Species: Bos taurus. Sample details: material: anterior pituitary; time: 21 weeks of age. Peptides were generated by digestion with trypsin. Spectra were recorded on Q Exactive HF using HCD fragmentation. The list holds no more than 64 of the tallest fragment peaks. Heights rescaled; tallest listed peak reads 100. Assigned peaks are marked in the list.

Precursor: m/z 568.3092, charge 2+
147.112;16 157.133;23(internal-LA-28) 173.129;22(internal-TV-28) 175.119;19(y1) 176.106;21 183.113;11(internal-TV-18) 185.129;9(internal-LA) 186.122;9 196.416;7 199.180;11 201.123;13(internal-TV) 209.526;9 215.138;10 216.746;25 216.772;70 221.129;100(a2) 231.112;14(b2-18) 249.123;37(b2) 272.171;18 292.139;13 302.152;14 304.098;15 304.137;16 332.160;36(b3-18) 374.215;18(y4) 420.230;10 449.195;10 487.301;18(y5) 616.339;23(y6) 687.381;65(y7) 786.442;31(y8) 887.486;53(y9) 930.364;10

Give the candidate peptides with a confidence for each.
TFTVAELAAGR
Match confidence: almost certain

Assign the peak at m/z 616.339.
Ion y6 is the peak at m/z 616.339: the last 6 residues (ELAAGR), charge 1+.

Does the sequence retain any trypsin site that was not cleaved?
None were missed.

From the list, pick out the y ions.
y1, y4, y5, y6, y7, y8 and y9.

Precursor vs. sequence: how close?
The error is +0.5 ppm, given a calculated m/z of 568.3089.